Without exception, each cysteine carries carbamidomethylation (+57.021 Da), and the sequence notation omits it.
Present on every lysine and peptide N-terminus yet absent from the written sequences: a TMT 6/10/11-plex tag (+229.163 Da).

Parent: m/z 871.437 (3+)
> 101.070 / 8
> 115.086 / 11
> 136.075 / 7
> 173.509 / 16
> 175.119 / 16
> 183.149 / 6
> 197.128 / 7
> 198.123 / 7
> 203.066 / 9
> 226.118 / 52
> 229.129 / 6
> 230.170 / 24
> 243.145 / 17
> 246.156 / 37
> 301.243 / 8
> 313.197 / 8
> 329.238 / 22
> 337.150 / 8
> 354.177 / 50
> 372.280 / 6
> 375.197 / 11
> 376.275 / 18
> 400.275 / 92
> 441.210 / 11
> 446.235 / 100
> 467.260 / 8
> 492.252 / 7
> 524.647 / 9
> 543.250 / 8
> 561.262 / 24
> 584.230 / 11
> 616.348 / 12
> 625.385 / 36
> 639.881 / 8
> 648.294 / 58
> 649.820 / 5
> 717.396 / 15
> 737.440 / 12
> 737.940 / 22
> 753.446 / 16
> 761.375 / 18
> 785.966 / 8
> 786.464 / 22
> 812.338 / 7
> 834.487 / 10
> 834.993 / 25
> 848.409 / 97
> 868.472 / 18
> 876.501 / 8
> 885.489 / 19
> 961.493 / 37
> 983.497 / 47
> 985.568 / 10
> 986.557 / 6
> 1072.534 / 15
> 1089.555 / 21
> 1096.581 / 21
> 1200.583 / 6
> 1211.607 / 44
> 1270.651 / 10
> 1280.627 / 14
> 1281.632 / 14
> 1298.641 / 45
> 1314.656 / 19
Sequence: VAPQQDDLDSPQQISISN(deam)AEAR
Confidence: confident, 99%
Modified residues: deamidation on N18; Molecular formula: C106[13C]4H179N30[15N]O42; Theoretical neutral mass: 2611.2928 Da; Intensity explained: 78%; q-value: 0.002; Protein: Laminin subunit alpha-2 (LAMA2, P24043); Location: 554-575; Taxon: Homo sapiens; Neutral mass: 2611.289 Da
Marked peaks:
> 101.070 / 8 <immonium Q>
> 115.086 / 11 <unknown>
> 136.075 / 7 <unknown>
> 173.509 / 16 <unknown>
> 175.119 / 16 <y1>
> 183.149 / 6 <unknown>
> 197.128 / 7 <unknown>
> 198.123 / 7 <internal PQ-CO>
> 203.066 / 9 <internal DS>
> 226.118 / 52 <internal PQ>
> 229.129 / 6 <y2-NH3>
> 230.170 / 24 <tag ion>
> 243.145 / 17 <unknown>
> 246.156 / 37 <y2>
> 301.243 / 8 <a1>
> 313.197 / 8 <unknown>
> 329.238 / 22 <b1>
> 337.150 / 8 <unknown>
> 354.177 / 50 <internal PQQ>
> 372.280 / 6 <a2>
> 375.197 / 11 <y3>
> 376.275 / 18 <unknown>
> 400.275 / 92 <b2>
> 441.210 / 11 <internal SPQQ>
> 446.235 / 100 <y4>
> 467.260 / 8 <internal PQQI>
> 492.252 / 7 <unknown>
> 524.647 / 9 <unknown>
> 543.250 / 8 <y5-H2O>
> 561.262 / 24 <y5>
> 584.230 / 11 <internal PQQDD>
> 616.348 / 12 <unknown>
> 625.385 / 36 <b4>
> 639.881 / 8 <unknown>
> 648.294 / 58 <y6>
> 649.820 / 5 <unknown>
> 717.396 / 15 <unknown>
> 737.440 / 12 <unknown>
> 737.940 / 22 <unknown>
> 753.446 / 16 <b5>
> 761.375 / 18 <y7>
> 785.966 / 8 <unknown>
> 786.464 / 22 <unknown>
> 812.338 / 7 <unknown>
> 834.487 / 10 <unknown>
> 834.993 / 25 <unknown>
> 848.409 / 97 <y8>
> 868.472 / 18 <b6>
> 876.501 / 8 <unknown>
> 885.489 / 19 <unknown>
> 961.493 / 37 <y9>
> 983.497 / 47 <b7>
> 985.568 / 10 <unknown>
> 986.557 / 6 <unknown>
> 1072.534 / 15 <y10-NH3>
> 1089.555 / 21 <y10>
> 1096.581 / 21 <b8>
> 1200.583 / 6 <y11-NH3>
> 1211.607 / 44 <b9>
> 1270.651 / 10 <a10>
> 1280.627 / 14 <b10-H2O>
> 1281.632 / 14 <b10-H2O isotope>
> 1298.641 / 45 <b10>
> 1314.656 / 19 <y12>

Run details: The sample was taken from Homo sapiens. The sample: material: pituitary tumour tissue; clinical group: non-functioning pituitary tumour; extract: TiO2 phosphopeptide enrichment; tmt channels: non-invasive/non-recurrent (126), invasive (127, 129), recurrent (130); fraction: bRPLC fraction 7. Digestion protease: trypsin. The mass spectrometer used was LTQ Orbitrap, with HCD as the fragmentation method.